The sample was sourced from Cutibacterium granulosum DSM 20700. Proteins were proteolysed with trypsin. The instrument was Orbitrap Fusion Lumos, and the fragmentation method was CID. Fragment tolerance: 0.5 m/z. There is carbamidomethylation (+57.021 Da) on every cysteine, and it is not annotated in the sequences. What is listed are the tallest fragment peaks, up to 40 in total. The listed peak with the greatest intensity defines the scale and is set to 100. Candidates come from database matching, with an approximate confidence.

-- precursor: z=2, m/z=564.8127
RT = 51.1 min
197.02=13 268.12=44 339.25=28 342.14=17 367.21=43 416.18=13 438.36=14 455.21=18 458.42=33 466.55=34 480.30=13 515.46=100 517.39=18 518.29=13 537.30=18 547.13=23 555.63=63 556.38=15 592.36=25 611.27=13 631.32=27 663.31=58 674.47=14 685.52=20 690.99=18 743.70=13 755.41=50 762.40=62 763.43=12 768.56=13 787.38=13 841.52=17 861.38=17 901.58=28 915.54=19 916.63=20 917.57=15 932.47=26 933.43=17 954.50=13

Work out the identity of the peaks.
* 197.02 = b2
* 268.12 = b3
* 339.25 = a4
* 342.14 = y3
* 367.21 = b4
* 455.21 = y4
* 466.55 = y9(2+)
* 515.46 = y10(2+)
* 537.30 = b6
* 555.63 = parent-H2O(2+)
* 592.36 = y5
* 663.31 = y6
* 674.47 = b7
* 762.40 = y7
* 763.43 = y7 isotope
* 787.38 = b8
* 861.38 = y8
* 916.63 = b9
* 932.47 = y9
* 933.43 = y9 isotope

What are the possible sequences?
VPAVVAHLEGH (firm)

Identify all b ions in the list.
b2, b3, b4, b6, b7, b8 and b9.

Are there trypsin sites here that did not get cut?
Count: 0.